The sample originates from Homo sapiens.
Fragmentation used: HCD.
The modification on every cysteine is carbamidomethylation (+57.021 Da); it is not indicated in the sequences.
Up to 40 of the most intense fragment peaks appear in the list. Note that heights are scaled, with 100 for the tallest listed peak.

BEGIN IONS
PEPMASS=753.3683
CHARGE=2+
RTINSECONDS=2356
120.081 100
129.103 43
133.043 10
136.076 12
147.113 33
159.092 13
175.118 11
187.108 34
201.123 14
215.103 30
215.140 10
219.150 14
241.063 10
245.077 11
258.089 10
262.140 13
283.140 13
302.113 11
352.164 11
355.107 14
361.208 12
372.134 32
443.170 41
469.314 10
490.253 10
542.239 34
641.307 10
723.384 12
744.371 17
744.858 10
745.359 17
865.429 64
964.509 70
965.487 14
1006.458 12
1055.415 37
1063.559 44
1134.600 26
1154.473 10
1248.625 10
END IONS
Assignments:
147.113	y1 +K
262.140	y2 +D
361.208	y3 +V
490.253	y4 +E
865.429	y7 +LFD
964.509	y8 +V
1063.559	y9 +V
1134.600	y10 +A
258.089	b2 +CP
372.134	b3 +N
443.170	b4 +A
542.239	b5 +V
641.307	b6 +V
129.103	y1-H2O
355.107	b3-NH3
133.043	a1
744.371	precursor-H2O++
744.858	precursor-NH3++
187.108	int(VD-CO)
215.103	int(VD)
245.077	int(DE)
283.140	int(PNA)
120.081	imm F
745.359	precursor-NH3++ iso1
Peptide: CPNAVVLFDEVDK (very high)
PTMs: only the fixed ones; Mass error: -0.8 ppm; Share of listed intensity explained: 77%; Protein match: Mitochondrial disaggregase (CLPB, Q9H078); Residues: 446-458; Taxon: Homo sapiens